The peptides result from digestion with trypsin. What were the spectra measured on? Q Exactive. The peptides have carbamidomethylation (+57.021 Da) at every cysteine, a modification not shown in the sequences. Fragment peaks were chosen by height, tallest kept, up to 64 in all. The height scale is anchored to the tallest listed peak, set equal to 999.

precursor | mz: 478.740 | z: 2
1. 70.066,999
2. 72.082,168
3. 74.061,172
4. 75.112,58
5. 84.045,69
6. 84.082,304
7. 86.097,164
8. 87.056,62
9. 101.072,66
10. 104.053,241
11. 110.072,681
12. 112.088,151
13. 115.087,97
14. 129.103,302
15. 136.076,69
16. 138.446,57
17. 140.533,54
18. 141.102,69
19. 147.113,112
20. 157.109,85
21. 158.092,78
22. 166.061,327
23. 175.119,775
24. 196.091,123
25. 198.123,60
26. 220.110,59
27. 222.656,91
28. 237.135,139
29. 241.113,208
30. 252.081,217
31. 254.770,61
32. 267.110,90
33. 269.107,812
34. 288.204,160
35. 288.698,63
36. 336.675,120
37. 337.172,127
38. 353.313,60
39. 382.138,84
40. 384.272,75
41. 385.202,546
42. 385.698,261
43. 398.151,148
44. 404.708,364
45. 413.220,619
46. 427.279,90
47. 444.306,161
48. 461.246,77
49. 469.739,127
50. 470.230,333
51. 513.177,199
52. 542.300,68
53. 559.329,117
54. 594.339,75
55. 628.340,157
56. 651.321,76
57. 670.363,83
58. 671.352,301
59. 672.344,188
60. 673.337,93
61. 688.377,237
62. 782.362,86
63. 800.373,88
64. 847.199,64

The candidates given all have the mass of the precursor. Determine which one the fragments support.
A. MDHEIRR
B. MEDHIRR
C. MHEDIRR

Answer: C
Matched b and y ions by option: 5 for A, 5 for B and 9 for C.

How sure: 0.99
Annotated peaks:
y1 175.119
y3 444.306
y4 559.329
y5 688.377
y6^2 413.220
b2 269.107
b3 398.151
b4 513.177
b6 782.362
y1-H2O 157.109
y1-NH3 158.092
y3-NH3 427.279
y4-NH3 542.300
y5-H2O 670.363
y5-NH3 671.352
y6-NH3^2 404.708
a2 241.113
precursor-H2O^2 469.739
precursor-NH3^2 470.230
int HE 267.110
int HED 382.138
imm E-H2O 84.045
imm L/I 86.097
imm M 104.053
imm H 110.072
imm R-NH3 112.088